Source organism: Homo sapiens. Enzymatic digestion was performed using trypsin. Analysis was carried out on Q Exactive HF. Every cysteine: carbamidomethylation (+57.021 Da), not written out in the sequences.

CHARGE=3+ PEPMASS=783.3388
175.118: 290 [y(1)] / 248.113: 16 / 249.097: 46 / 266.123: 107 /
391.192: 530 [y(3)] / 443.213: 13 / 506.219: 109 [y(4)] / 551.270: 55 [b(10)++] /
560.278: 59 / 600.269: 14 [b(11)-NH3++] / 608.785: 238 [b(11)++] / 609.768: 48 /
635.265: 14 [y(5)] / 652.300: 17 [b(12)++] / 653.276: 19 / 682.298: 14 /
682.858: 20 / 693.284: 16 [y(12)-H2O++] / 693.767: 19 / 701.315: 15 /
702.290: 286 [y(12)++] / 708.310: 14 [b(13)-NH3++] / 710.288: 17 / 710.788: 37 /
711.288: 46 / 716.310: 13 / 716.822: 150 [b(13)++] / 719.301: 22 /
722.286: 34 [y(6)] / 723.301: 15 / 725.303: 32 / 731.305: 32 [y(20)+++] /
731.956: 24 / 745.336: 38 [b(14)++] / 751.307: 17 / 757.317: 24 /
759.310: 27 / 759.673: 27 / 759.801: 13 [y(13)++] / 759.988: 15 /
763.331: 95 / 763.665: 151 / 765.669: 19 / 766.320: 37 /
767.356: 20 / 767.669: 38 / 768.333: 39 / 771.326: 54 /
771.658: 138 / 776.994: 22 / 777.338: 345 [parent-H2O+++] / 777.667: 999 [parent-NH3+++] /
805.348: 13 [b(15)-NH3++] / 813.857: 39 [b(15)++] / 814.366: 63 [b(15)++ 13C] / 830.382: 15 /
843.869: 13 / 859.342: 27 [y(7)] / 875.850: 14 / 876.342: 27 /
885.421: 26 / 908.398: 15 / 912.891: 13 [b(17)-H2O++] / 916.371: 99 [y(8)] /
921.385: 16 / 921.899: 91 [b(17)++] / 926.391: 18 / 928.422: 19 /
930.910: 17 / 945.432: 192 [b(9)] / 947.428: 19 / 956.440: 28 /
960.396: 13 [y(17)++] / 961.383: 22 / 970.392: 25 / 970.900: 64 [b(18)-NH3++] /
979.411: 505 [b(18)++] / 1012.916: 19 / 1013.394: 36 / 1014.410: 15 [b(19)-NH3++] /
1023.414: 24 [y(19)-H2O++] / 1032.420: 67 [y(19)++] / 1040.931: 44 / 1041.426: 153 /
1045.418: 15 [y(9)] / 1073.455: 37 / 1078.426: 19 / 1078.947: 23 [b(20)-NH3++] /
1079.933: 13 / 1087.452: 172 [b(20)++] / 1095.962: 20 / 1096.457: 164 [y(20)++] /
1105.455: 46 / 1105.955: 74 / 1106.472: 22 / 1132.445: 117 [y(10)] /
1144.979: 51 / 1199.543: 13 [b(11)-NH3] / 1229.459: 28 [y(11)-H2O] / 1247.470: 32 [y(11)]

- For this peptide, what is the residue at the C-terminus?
  Arginine [R].

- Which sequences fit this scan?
  RQGSSVSQDRDSEGHSEDSER - secure, 99%